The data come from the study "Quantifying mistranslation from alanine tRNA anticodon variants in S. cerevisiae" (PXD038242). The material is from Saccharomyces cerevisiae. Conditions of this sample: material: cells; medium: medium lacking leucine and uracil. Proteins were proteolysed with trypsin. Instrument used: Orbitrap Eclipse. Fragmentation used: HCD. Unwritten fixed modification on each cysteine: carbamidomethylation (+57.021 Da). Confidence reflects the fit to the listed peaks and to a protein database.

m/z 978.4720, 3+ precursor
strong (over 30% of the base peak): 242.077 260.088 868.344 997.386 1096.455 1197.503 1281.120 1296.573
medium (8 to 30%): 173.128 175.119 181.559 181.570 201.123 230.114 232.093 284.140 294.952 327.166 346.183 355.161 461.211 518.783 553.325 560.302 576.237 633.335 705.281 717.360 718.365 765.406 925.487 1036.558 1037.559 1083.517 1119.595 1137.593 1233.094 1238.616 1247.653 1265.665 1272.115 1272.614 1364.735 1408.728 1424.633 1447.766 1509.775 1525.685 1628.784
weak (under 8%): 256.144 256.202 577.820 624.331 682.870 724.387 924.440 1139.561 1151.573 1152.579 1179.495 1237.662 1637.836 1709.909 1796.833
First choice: DGSLPWLRPDTK[+42.0106]TQVTVEYEDDNGR (confident, 99%)
Elemental formula: C126H193N35O46 | Theoretical neutral mass: 2932.3839 Da | Error: +3.5 ppm | Intensity explained: 73% | Observed mass: 2932.394 Da
Fragment ions:
- 175.119: y1
- 346.183: y3
- 461.211: y4
- 576.237: y5
- 705.281: y6
- 868.344: y7
- 997.386: y8
- 1096.455: y9
- 1197.503: y10
- 1296.573: y11
- 1424.633: y12
- 1525.685: y13
- 1796.833: y15
- 1139.561: y19 2+
- 1281.120: y21 2+
- 260.088: b3
- 925.487: b8
- 1238.616: b11
- 1408.728: b12
- 1509.775: b13
- 1637.836: b14
- 1179.495: y10-H2O
- 1272.115: y21-H2O 2+
- 1272.614: y21-NH3 2+
- 242.077: b3-H2O
- 355.161: b4-H2O
- 232.093: a3
- 173.128: int(SL-CO)
- 201.123: int(SL)
- 230.114: int(TQ)
- 256.144: int(PW-CO)
- 284.140: int(PW)
- 553.325: int(PWLR)
- 765.406: int(PWLRPD)